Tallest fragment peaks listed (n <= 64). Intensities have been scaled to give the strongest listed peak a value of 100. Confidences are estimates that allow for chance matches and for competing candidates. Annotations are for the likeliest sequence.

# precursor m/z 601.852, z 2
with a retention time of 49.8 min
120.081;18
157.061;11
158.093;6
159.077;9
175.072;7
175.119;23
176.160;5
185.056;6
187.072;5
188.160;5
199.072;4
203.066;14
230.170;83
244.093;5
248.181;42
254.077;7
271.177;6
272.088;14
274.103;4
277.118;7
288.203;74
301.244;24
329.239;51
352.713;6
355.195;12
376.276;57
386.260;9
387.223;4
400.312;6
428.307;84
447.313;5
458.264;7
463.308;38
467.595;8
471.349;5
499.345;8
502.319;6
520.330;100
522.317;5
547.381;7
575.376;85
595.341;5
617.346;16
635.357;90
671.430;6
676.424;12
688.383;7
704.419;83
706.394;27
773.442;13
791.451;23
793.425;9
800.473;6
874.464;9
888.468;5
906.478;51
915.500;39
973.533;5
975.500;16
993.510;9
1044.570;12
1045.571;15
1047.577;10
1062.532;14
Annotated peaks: 175.119 = y1, 288.203 = y2, 874.464 = y8, 329.239 = b1, 386.260 = b2, 499.345 = b3, 671.430 = b5, 800.473 = b6, 915.500 = b7, 158.093 = y1-NH3, 271.177 = y2-NH3, 301.244 = a1, 471.349 = a3, 230.170 = cleaved tag
What it could be:
1) (tmt)-VGITAEDLR (prob. 0.99)
Formula: C49[13C]4H92N13[15N]O17
Theoretical neutral mass: 1201.6869 Da
Intensity explained: 26%
Residues whose order the peaks leave open: T4-A5

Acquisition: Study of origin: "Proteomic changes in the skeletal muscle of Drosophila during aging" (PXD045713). Sample species: Drosophila melanogaster. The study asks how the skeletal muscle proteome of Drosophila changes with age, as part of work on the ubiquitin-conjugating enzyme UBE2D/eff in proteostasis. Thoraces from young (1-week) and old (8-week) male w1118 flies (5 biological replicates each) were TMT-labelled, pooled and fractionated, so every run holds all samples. Recorded for this sample: run type: fraction series; strain: w1118; material: thorax (skeletal muscle), male; mixed conditions: age 1 week and 8 weeks; fraction: 15. For digestion, trypsin was used. How were the spectra acquired? On Orbitrap Fusion, using HCD.